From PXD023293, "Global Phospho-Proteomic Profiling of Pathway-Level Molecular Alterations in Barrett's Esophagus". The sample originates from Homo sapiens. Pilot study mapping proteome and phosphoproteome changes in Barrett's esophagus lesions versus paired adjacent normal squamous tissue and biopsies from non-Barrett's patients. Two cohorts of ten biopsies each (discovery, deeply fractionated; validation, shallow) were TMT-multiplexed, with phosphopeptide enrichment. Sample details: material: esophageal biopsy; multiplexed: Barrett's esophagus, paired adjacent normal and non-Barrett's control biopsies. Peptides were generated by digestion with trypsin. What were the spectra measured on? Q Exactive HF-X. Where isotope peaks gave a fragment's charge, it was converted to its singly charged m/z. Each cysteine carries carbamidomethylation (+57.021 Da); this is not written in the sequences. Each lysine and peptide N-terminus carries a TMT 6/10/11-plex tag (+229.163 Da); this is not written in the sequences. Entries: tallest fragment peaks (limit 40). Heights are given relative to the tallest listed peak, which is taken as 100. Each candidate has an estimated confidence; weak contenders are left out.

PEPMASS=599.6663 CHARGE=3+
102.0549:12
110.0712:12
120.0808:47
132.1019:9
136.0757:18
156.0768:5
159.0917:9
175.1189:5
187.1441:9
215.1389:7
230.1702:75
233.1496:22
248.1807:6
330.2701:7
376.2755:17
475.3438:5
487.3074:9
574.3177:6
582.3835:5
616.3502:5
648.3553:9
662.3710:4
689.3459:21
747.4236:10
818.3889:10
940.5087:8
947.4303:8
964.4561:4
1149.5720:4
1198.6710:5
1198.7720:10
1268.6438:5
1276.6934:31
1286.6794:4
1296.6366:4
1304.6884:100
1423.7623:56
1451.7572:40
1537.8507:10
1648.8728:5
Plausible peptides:
  WGTDEEKFITI: secure
Modified residues: only the fixed ones
Source protein: Annexin A5 (ANXA5, P08758)
Position in protein: 187-197
Observed mass: 1795.977 Da
Residues the ladder does not order: W1-T3
Fragment ions: y1 (132.1019); y2 (233.1496); b3 (574.3177); b4 (689.3459); b5 (818.3889); b6 (947.4303); b7 (1304.6884); b8 (1451.7572); y2-H2O (215.1389); b7-H2O (1286.6794); b10-NH3 (1648.8728); a7 (1276.6934); a8 (1423.7623); int(EK) (487.3074); int(EEK) (616.3502); E immonium (102.0549); F immonium (120.0808); W immonium (159.0917); whole tag (230.1702)